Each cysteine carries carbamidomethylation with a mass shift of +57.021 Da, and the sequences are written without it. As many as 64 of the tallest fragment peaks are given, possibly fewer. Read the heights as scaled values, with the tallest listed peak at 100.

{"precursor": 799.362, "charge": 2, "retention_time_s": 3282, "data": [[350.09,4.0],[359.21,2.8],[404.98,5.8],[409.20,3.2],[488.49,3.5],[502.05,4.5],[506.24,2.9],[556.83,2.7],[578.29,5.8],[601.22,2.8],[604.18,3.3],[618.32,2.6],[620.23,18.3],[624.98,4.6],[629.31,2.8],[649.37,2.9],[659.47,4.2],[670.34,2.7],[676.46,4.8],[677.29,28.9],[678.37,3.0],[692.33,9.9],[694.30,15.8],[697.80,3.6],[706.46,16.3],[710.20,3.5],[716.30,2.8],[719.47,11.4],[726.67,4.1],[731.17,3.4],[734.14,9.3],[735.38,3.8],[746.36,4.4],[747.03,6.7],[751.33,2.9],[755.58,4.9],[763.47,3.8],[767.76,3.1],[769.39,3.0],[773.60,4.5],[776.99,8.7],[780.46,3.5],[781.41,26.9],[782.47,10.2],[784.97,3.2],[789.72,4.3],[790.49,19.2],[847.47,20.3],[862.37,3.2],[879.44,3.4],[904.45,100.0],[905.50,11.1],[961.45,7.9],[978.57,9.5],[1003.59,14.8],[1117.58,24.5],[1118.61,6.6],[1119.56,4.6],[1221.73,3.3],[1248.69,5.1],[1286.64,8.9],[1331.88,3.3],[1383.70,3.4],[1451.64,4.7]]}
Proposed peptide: GEYMNVGGAVNEETK
ID confidence: very high
Theoretical neutral mass: 1596.7090 Da
Intensity explained: 65%
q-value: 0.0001
From protein: Uncharacterized lipoprotein YjhA (yjhA, O34725)
Neutral mass: 1596.709 Da
Residues whose order the peaks leave open: G1-E2, E13-T14
Explained peaks: 904.45 y9, 677.29 b6-NH3, 1117.58 y11, 847.47 y8, 790.49 y7, 620.23 y5, 706.46 y13^2, 694.30 b6, 1003.59 y10, 719.47 y6, 905.50 y9 M+1, 978.57 b10, 961.45 b10-NH3, 1118.61 y11 M+1, 578.29 b5-NH3, 1248.69 y12, 676.46 b6-H2O, 1451.64 b14, 624.98 y12^2, 350.09 b3, 879.44 b9, 1221.73 b12, 862.37 b9-NH3, 678.37 b6-NH3 M+1, 751.33 b7, 506.24 y4, 359.21 y3-H2O

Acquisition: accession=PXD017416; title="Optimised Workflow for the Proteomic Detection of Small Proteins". The origin of the sample is Bacillus subtilis subsp. subtilis str. 168. Conditions of this sample: strain: 168 trp+; material: cells; extract: trypsin digest; method: LTQ Orbitrap Elite, CID. Proteolytic enzyme: trypsin. The fragments were produced by CID. Fragment m/z values are accurate only to about 0.5.